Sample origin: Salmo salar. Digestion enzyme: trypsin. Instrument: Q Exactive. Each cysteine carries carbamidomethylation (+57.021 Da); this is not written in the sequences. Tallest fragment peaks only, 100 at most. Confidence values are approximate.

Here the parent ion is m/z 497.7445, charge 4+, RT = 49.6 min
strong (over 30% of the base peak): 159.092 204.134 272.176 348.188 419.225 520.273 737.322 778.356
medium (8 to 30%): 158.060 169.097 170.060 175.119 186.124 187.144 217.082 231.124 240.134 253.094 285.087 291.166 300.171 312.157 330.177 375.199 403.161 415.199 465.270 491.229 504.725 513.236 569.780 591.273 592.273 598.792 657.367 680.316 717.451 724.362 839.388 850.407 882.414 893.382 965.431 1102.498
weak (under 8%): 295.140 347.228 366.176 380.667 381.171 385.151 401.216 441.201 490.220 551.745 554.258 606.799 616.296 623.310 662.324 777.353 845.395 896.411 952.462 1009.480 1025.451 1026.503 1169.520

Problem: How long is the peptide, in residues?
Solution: Peptide length = 18 residues.

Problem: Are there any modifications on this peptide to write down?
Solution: No, nothing to report.

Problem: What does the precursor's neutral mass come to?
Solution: From (m/z − 1.00728) × 4 we get 1986.949 Da.

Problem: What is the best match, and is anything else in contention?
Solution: IWDTIEKHDIGCTAGSGK (prob. 99%)

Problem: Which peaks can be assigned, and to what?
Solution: 348.188 = y4, 159.092 = W immonium, 419.225 = y5, 204.134 = y2, 272.176 = a2, 520.273 = y6, 737.322 = y8, 291.166 = y3, 300.171 = b2, 330.177 = y4-H2O, 186.124 = y2-H2O, 850.407 = y9, 569.780 = b9++, 965.431 = y10, 217.082 = int DT, 253.094 = int HD, 1102.498 = y11, 415.199 = b3, 403.161 = int WDT, 385.151 = int WDT-H2O, 606.799 = y12-H2O++, 551.745 = y11++, 366.176 = int HDI, 401.216 = y5-H2O

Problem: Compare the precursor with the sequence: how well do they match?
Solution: The theoretical m/z is 497.7440, which gives an error of +1.0 ppm.

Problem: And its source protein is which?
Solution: LOW QUALITY PROTEIN: complement C3 (LOC106586139, A0A1S3PMF1), residues 608 to 625.

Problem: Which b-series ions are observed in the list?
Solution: b2, b3 and b9.